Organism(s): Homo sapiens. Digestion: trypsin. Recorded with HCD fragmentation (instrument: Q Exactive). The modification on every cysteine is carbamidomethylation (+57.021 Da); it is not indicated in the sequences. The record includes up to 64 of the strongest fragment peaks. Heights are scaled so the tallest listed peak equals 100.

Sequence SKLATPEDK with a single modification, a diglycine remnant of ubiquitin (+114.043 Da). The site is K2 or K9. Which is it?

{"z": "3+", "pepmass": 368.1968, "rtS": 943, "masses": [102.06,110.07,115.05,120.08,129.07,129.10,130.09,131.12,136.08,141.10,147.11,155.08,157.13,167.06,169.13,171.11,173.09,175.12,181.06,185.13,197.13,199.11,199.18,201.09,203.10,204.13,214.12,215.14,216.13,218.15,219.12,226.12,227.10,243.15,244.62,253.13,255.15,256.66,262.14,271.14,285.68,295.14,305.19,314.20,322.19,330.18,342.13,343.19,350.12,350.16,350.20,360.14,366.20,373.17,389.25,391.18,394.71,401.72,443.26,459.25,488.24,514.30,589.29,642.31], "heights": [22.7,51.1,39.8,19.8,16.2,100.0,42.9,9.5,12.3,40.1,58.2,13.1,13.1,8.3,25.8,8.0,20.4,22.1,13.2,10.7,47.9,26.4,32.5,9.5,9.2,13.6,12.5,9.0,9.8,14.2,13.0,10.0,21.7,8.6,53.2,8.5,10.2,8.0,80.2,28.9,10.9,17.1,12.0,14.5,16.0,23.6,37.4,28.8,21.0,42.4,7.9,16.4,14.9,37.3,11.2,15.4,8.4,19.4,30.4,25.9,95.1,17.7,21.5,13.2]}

The modification resides on K2; written in full, SK[+114.0429]LATPEDK. A fit to y1 at 147.11, y2 at 262.14 and y4 at 488.24 is obtained with K2 and not with K9.

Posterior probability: 0.99
Annotated peaks:
mz,ion
147.11,y1
262.14,y2
391.18,y3
488.24,y4
244.62,y4++
589.29,y5
330.18,b2
443.26,b3
514.30,b4
129.10,y1-H2O
130.09,y1-NH3
373.17,y3-H2O
642.31,y6-H2O
342.13,int. PED
102.06,E immonium